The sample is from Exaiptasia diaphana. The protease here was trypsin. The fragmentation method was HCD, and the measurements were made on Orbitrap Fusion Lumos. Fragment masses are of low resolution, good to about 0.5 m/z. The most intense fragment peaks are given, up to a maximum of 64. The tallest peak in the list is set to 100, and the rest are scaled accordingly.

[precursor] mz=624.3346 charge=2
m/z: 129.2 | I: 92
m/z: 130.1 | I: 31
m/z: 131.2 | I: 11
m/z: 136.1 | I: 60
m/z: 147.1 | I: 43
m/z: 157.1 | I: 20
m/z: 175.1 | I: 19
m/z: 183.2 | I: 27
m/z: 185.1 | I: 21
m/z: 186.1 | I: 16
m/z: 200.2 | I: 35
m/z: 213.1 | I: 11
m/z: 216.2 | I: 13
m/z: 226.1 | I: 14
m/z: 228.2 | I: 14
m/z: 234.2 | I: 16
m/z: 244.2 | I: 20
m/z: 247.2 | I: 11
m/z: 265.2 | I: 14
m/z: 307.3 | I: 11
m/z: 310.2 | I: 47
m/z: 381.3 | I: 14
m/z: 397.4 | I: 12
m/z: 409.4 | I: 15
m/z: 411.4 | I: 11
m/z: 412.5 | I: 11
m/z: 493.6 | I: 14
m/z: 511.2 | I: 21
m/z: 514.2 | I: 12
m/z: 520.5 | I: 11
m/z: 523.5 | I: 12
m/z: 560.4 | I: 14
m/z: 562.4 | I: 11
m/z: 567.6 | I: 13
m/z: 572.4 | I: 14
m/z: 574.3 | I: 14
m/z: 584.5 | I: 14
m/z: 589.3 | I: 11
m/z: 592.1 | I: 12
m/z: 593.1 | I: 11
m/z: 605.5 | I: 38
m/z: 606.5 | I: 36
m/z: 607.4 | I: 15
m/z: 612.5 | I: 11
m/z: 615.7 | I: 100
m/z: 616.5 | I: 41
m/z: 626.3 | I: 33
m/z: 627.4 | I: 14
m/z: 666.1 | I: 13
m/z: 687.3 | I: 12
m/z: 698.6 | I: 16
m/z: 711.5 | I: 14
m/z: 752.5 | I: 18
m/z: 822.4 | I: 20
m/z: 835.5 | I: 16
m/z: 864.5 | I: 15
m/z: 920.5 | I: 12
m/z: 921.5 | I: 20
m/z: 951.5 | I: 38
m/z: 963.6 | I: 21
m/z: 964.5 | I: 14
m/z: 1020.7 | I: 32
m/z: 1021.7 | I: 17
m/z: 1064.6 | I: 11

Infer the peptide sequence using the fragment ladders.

Taking the precursor at m/z 624.3346 with its charge of 2+, we get a neutral mass of 1246.655 Da.

y series, read from the C-terminus, beginning at water plus a proton (19.018):
y1 147.1: +128.1 = K/Q
y2 310.2: +163.1 = Y
y3 409.4: +99.2 = V
y5 605.5: +196.1 = a gap, perhaps P + V
y7 835.5: +230.0 = a gap, perhaps D + D, or E + T, or M + V
y8 963.6: +128.1 = K/Q
y9 1020.7: +57.1 = G
MH+ exceeds the last y ion by 227.0, corresponding to a gap, perhaps A + R, or K/Q + V, or L/I + N

Together the steps give [gap 227.0]G(K/Q)[gap 230.0][gap 196.1]VY(K/Q), with each open stretch written as its mass.

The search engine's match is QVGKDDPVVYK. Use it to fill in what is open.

QV accounts for the 227.0 gap (calc. 227.127).
DD accounts for the 230.0 gap (calc. 230.054).
PV accounts for the 196.1 gap (calc. 196.121).
Its calculated mass is 1246.656 Da, and the precursor gives 1246.655.

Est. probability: 99%
Fragment assignments: 147.1 -> y1 +K, 310.2 -> y2 +Y, 409.4 -> y3 +V, 605.5 -> y5 +PV, 835.5 -> y7 +DD, 963.6 -> y8 +K, 1020.7 -> y9 +G, 560.4 -> y10++ +V, 228.2 -> b2 +QV, 129.2 -> y1-H2O, 626.3 -> b6-NH3, 822.4 -> b8-NH3, 920.5 -> b9-H2O, 921.5 -> b9-NH3, 200.2 -> a2, 615.7 -> precursor-H2O++, 136.1 -> immonium Y, 627.4 -> b6-NH3 iso1, 964.5 -> y8 iso1, 1021.7 -> y9 iso1